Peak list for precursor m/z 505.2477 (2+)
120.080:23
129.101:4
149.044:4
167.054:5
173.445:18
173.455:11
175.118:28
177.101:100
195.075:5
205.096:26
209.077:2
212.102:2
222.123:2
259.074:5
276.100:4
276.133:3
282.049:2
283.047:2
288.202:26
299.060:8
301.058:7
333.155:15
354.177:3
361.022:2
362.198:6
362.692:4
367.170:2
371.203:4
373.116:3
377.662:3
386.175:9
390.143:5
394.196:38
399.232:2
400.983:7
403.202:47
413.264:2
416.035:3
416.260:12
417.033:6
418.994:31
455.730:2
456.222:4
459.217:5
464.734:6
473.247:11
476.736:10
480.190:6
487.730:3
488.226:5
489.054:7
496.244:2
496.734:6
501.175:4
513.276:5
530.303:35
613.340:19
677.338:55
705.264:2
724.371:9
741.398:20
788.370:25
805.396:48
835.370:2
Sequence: FGQM[Oxidation]QQVR - 80%
Neutral mass: 1008.481 Da
Fragment matches: immonium F = 120.080; y1 = 175.118; a2 = 177.101; b2 = 205.096; internal QM[Oxidation] = 276.100; b3 = 333.155; y6-64^2 = 371.203; y6^2 = 403.202; precursor-64^2 = 473.247; b4 = 480.190; precursor-18^2 = 496.244; precursor-17^2 = 496.734; y4-17 = 513.276; y4 = 530.303; y5-64 = 613.340; y5 = 677.338; y6-64 = 741.398; y6-17 = 788.370; y6 = 805.396; b7 = 835.370

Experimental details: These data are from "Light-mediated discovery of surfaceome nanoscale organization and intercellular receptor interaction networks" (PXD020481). The peptides come from proteins digested with trypsin. The fragmentation method was HCD.